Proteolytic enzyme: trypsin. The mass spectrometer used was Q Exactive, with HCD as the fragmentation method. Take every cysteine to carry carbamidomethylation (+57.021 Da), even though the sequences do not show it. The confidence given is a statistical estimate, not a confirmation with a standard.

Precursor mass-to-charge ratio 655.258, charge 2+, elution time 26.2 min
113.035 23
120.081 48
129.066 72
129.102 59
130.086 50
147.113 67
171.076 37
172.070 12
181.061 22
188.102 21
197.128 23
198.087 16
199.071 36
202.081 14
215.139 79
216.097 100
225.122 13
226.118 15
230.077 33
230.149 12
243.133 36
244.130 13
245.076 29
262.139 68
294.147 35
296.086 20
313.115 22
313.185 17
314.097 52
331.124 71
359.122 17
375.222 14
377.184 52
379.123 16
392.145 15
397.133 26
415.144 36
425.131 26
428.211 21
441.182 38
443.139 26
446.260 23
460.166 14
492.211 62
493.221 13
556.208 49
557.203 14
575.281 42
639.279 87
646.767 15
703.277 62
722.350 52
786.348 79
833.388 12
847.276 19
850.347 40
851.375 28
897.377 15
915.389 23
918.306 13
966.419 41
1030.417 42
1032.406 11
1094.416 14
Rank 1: TNDEFFDM[Oxidation]M[Oxidation]K [near certain, 99%]
Modified residues: oxidation on M8 and oxidation on M9 | Share of listed intensity explained: 55% | Cleavages seen: 8 of 9 | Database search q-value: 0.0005 | Precursor neutral mass: 1308.501 Da | Stretches of unproven order: T1-N2
Assignments: 147.11 y1+ | 294.15 y2+ | 441.18 y3+ | 556.21 y4+ | 703.28 y5+ | 850.35 y6+ | 1094.42 y8+ | 216.10 b2+ | 331.12 b3+ | 460.17 b4+ | 129.10 y1-H2O+ | 130.09 y1-NH3+ | 230.15 y2-CH4SO+ | 377.18 y3-CH4SO+ | 492.21 y4-CH4SO+ | 639.28 y5-CH4SO+ | 786.35 y6-CH4SO+ | 915.39 y7-CH4SO+ | 1030.42 y8-CH4SO+ | 198.09 b2-H2O+ | 199.07 b2-NH3+ | 313.12 b3-H2O+ | 314.10 b3-NH3+ | 443.14 b4-NH3+ | 188.10 a2+ | 392.15 internal DEF | 557.20 internal FFDM[Oxidation] | 120.08 immonium F